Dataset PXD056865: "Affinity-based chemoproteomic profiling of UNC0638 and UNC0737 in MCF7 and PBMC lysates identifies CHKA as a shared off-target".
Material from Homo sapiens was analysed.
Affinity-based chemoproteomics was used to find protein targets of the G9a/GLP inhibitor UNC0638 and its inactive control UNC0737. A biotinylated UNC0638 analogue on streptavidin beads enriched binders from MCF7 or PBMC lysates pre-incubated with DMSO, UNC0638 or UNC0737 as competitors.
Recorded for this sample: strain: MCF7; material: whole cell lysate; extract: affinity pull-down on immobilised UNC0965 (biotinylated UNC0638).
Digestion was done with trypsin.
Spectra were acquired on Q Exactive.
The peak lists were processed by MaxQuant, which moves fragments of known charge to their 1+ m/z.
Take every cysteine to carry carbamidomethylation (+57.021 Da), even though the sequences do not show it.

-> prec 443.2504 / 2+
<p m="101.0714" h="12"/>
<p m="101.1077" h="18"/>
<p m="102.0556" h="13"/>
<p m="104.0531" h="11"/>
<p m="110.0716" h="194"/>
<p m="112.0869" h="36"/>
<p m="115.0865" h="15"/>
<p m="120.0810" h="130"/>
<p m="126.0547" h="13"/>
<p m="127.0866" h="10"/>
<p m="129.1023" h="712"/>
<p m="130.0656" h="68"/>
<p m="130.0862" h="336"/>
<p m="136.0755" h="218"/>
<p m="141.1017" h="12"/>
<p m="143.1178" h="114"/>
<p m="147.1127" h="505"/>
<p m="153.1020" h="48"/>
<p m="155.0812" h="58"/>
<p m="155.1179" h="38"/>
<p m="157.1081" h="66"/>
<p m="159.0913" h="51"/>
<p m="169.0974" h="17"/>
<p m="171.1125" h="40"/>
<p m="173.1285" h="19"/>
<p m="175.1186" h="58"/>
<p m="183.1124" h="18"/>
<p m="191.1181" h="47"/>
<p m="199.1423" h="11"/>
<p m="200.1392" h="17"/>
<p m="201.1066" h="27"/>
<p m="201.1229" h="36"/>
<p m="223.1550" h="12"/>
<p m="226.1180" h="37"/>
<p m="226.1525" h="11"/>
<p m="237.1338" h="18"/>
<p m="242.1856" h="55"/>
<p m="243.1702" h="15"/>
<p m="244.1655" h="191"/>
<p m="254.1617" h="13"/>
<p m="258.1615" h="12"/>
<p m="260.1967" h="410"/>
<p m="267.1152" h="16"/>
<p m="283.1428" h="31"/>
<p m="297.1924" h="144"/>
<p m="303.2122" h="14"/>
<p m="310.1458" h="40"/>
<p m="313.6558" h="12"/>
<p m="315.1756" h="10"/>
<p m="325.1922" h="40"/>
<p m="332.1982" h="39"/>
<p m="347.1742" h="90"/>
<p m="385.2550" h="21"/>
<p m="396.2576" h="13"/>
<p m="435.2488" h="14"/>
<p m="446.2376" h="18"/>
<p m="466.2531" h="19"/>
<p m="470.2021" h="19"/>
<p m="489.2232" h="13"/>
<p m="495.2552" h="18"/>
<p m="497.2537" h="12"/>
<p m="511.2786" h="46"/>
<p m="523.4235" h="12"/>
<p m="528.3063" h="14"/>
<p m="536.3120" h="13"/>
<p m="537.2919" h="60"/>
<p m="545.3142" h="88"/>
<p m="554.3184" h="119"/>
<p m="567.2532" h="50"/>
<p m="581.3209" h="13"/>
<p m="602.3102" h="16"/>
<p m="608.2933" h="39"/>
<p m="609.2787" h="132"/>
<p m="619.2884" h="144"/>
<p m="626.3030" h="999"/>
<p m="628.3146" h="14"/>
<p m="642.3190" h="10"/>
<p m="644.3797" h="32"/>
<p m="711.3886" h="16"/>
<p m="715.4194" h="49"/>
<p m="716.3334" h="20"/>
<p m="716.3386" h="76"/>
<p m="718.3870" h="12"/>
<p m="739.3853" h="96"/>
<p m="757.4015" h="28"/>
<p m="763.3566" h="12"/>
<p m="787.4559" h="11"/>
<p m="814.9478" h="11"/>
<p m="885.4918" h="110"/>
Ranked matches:
1. RPAWDLK | 99%
Formula: C41H64N12O10; Theoretical neutral mass: 884.4868 Da; Precursor error: -0.7 ppm; Intensity explained: 56%; Bond coverage: 4 of 6; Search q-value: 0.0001; Observed mass: 884.486 Da; Order taken from the database: R1-P2, A3-W4
Annotated peaks: imm. K = 101.1077 | imm. R-NH3 = 112.0869 | y1-H2O = 129.1023 | y1-NH3 = 130.0862 | internal-PA-CO = 141.1017 | y1 = 147.1127 | imm. W = 159.0913 | internal-PA = 169.0974 | b2-NH3 = 237.1338 | y2-H2O = 242.1856 | y2-NH3 = 243.1702 | b2 = 254.1617 | y2 = 260.1967 | b5++ = 313.6558 | internal-PAWD = 470.2021 | b4 = 511.2786 | b5-H2O = 608.2933 | b5-NH3 = 609.2787 | b5 = 626.3030 | y6-H2O = 711.3886 | b6 = 739.3853 | prec = 885.4918